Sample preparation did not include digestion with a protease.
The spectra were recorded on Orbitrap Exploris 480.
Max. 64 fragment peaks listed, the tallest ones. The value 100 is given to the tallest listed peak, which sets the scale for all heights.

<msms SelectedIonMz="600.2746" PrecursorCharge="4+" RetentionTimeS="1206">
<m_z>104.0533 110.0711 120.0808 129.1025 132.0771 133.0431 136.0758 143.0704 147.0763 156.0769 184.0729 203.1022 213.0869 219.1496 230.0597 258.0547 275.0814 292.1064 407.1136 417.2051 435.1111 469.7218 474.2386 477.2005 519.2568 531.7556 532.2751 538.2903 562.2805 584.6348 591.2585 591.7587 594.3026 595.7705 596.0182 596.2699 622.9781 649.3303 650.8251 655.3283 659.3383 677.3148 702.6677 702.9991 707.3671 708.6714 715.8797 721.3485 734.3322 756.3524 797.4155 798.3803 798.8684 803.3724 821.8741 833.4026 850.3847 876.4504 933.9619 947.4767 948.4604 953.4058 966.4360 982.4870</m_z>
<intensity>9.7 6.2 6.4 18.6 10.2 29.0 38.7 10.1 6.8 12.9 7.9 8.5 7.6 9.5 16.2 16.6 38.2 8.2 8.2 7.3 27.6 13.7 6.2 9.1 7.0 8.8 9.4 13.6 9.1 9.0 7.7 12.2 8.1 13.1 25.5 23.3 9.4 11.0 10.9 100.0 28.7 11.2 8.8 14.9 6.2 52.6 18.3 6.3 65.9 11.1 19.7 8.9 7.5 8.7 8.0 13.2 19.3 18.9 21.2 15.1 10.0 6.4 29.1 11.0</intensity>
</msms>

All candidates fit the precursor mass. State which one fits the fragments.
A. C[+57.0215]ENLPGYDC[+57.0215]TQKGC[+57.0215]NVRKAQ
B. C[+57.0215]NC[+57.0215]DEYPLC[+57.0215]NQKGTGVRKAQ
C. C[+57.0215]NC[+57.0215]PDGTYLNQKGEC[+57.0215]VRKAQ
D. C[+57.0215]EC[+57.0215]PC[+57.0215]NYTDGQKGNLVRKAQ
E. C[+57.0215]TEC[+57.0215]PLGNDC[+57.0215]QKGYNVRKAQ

The answer is C[+57.0215]NC[+57.0215]PDGTYLNQKGEC[+57.0215]VRKAQ, option C. How many b and y ions match? 1 for A, 6 for B, 16 for C, 1 for D and 1 for E.

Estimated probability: 99%
Fragment matches: y1 = 147.0763, y8 = 947.4767, y8(2+) = 474.2386, y9(2+) = 538.2903, y11(2+) = 659.3383, y12(2+) = 715.8797, y13(2+) = 797.4155, y15(2+) = 876.4504, y15(3+) = 584.6348, y16(2+) = 933.9619, y16(3+) = 622.9781, y17(2+) = 982.4870, y17(3+) = 655.3283, y18(3+) = 708.6714, y18(4+) = 531.7556, b2 = 275.0814, b3 = 435.1111, y11-NH3(2+) = 650.8251, y12-NH3(2+) = 707.3671, b2-NH3 = 258.0547, a1 = 133.0431, a3 = 407.1136, parent-H2O(4+) = 595.7705, parent-NH3(4+) = 596.0182, internal-PD = 213.0869, internal-YLNQ = 519.2568, imm. Y = 136.0758, parent-NH3(4+) M+1 = 596.2699